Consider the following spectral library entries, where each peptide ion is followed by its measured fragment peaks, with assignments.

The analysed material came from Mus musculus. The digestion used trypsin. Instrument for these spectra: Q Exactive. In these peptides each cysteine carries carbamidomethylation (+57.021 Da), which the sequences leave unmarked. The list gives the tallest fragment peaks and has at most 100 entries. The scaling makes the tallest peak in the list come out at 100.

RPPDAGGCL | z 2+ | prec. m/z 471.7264
112.0870 8 immonium R-NH3
115.0503 10 internal GG
116.0166 27
120.0808 5
129.0656 5 internal AG
129.1022 10
132.0766 10
132.1019 59 y1
133.0429 100 immonium C(cam)
175.1183 8
184.0714 10
218.0586 9 internal GC
229.1000 14
230.0844 5
237.1337 10 b2-NH3
246.1265 8
254.1610 14 b2
266.9267 5
274.1214 11 y2-H2O
284.9376 10
288.6470 8 b6-H2O 2+
292.1318 17 y2
297.6530 21 b6 2+
326.1634 12 b7 2+
360.9136 32
378.9243 52
394.2548 10
396.9344 9
449.2133 9 b4-NH3
466.2406 53 b4
537.2767 29 b5
594.2985 33 b6
623.3254 46 a7
651.3195 92 b7
668.3463 16
720.3394 25
783.3547 51 a8
811.3504 33 b8
Posterior probability: 99%

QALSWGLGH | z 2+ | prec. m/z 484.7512
101.0712 10 a1
102.0553 2
110.0607 2
110.0715 61 immonium H
115.0503 2
120.0809 12
122.0713 2
127.0864 4
129.0658 6
130.0498 3
130.0650 11
132.0807 4
143.1176 3 internal GL-CO
147.0762 7
147.1126 2
150.0658 2
154.0973 28
155.0813 29
155.1177 1
156.0766 100 y1
157.0604 3
157.1335 2
158.9638 2
159.0914 24 immonium W
167.0925 9
170.0443 2
170.0599 2
171.1124 2 internal GL
171.1491 1
172.1078 22 a2
173.1283 6 internal LS-CO
175.1187 9
178.0608 4
182.0922 37 b2-H2O
183.0763 6 b2-NH3
183.1126 11 internal LS-H2O
186.0871 2
187.0715 3
187.0862 4
195.0874 17 y2-H2O
199.1074 2
200.1028 12 b2
201.1230 5 internal LS
202.0817 2
204.0977 2
211.0864 3
211.1074 3
213.0979 82 y2
214.0818 4
219.1491 2
227.0808 1
227.1021 3
228.1130 3
228.1338 1 internal GLG
244.1076 4 internal WG
246.1233 10 internal SW-CO
250.1548 3
256.1080 3 internal SW-H2O
268.1654 3
271.1764 2
274.1181 5 internal SW
276.6314 4
288.2026 3
295.1761 6 b3-H2O
296.1604 7 b3-NH3
298.1391 3
308.1970 1
313.1285 2 internal SWG-H2O
313.1863 5 b3
326.1822 9 y3
331.1395 7 internal SWG
337.1985 3
348.1659 5
349.1497 2
364.1974 6
382.2079 5 b4-H2O
383.2037 33 y4
401.2870 4
426.2130 2
444.2235 2 internal LSWG
472.3236 2
475.7452 4 p-H2O 2+
529.3453 7
540.2939 3
551.2675 3
552.2556 3
569.2825 11 y5
586.3666 14
607.3001 3
625.3083 6 b6-H2O
638.3031 2 y6-H2O
656.3140 10 y6
673.3982 6
710.3975 2
738.3912 2 b7-H2O
751.3847 2 y7-H2O
760.4293 2
769.3987 3 y7
770.3973 4
795.4115 2 b8-H2O
Posterior probability: 99%